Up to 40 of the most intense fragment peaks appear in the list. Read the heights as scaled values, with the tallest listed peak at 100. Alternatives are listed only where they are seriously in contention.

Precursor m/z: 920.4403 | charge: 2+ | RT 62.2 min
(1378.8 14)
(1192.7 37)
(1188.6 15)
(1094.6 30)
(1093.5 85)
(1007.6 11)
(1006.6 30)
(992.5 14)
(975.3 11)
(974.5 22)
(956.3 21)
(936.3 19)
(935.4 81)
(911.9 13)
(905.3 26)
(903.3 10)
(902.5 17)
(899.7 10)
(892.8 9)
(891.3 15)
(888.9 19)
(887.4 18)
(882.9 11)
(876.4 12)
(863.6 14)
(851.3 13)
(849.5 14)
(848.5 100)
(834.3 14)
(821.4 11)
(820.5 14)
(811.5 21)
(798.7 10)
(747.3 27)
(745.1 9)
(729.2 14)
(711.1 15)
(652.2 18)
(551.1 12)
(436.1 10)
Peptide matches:
1. LSSSSGEVSASPVTDNFR (prob. 0.99)
Formula: C76H122N22O31 | Calculated monoisotopic mass: 1838.8646 Da | Mass error: +0.8 ppm | Source protein: Kinesin-like protein KIF26B (KIF26B, Q2KJY2) | Taxon: Homo sapiens | Neutral mass: 1838.866 Da
Marked peaks: 436.1 -> y3, 551.1 -> y4, 652.2 -> y5, 729.2 -> b8-18, 747.3 -> b8, 820.5 -> y16^2, 834.3 -> b9, 848.5 -> y7, 849.5 -> y7 13C, 887.4 -> b10-18, 905.3 -> b10, 935.4 -> y8, 936.3 -> y8 13C, 974.5 -> b11-18, 975.3 -> b11-18 13C, 992.5 -> b11, 1006.6 -> y9, 1007.6 -> y9 13C, 1093.5 -> y10, 1094.6 -> y10 13C, 1188.6 -> b13, 1192.7 -> y11, 1378.8 -> y13

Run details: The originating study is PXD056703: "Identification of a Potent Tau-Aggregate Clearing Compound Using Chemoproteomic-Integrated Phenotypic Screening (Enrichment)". The sample was sourced from Homo sapiens. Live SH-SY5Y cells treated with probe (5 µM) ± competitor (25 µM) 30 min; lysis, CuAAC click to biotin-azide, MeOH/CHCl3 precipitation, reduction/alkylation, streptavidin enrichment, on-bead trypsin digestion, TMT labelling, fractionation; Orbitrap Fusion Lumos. Experimental condition: strain: SH-SY5Y; material: cell lysate; extract: streptavidin enrichment of probe-labelled proteins. The protein sample was treated with trypsin for digestion. Tandem mass spectra were obtained on Orbitrap Fusion Lumos by means of CID fragmentation. Fragments were measured at unit resolution, so match them within 0.5 m/z.